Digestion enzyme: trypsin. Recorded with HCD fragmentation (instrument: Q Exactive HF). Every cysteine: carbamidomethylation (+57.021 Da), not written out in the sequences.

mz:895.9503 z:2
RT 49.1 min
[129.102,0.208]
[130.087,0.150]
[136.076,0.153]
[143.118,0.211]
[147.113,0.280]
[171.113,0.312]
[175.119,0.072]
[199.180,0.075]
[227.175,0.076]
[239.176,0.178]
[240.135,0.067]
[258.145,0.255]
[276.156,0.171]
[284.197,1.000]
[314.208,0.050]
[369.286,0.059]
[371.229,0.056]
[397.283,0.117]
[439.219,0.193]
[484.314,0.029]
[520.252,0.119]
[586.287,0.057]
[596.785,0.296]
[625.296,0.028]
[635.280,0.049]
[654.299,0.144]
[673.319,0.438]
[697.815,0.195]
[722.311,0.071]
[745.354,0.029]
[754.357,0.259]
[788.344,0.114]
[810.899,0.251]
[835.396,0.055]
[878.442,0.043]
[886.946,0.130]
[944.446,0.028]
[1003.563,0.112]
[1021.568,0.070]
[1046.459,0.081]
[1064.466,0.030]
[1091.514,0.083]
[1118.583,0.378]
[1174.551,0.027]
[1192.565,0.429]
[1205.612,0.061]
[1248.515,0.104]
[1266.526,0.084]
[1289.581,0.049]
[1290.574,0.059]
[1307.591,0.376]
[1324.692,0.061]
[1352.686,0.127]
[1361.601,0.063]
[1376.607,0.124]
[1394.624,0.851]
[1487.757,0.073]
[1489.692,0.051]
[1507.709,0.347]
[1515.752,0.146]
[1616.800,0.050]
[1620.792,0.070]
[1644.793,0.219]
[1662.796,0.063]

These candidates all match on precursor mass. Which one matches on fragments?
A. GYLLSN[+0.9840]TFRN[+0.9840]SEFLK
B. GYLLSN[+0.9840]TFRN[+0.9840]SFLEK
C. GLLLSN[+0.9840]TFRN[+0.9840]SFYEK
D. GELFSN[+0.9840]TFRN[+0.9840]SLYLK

C = GLLLSN[+0.9840]TFRN[+0.9840]SFYEK.

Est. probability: 99%
Peak annotations: 129.102 y1-H2O; 130.087 y1-NH3; 136.076 Y immonium; 143.118 a2; 147.113 y1; 171.113 b2; 199.180 int LL-CO; 227.175 int LL; 258.145 y2-H2O; 276.156 y2; 284.197 b3; 314.208 int LLS; 369.286 a4; 397.283 b4; 439.219 y3; 484.314 b5; 520.252 int N[+0.9840]TFR; 586.287 y4; 596.785 y9^2; 654.299 y10^2; 673.319 y5; 697.815 y11^2; 745.354 y12-H2O^2; 754.357 y12^2; 788.344 y6; 810.899 y13^2; 886.946 p-H2O^2; 944.446 y7; 1003.563 b9; 1091.514 y8; 1118.583 b10; 1174.551 y9-H2O; 1192.565 y9; 1205.612 b11; 1289.581 y10-H2O; 1290.574 y10-NH3; 1307.591 y10; 1324.692 a12; 1352.686 b12; 1376.607 y11-H2O; 1394.624 y11; 1487.757 a13; 1489.692 y12-H2O; 1507.709 y12; 1515.752 b13; 1616.800 a14; 1620.792 y13; 1644.793 b14